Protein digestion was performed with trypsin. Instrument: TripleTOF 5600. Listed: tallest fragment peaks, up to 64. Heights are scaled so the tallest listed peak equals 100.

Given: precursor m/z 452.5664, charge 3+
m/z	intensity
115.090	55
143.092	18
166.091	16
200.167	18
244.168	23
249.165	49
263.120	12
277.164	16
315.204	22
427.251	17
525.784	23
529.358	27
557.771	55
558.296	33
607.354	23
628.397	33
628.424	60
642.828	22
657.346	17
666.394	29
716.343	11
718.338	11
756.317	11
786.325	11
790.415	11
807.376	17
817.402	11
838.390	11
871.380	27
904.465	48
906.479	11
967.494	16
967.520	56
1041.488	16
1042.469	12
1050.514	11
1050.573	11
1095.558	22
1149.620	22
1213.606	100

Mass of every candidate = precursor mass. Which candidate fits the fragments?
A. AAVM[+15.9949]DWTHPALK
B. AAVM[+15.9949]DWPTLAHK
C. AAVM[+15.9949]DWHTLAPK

Answer: C, AAVM[+15.9949]DWHTLAPK.

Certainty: 99%
Annotated peaks: 244.168 -> y2, 315.204 -> y3, 666.394 -> y6, 967.494 -> y8, 557.771 -> y9^2, 1213.606 -> y10, 642.828 -> y11^2, 1041.488 -> b9, 1149.620 -> y10-CH4SO, 115.090 -> a2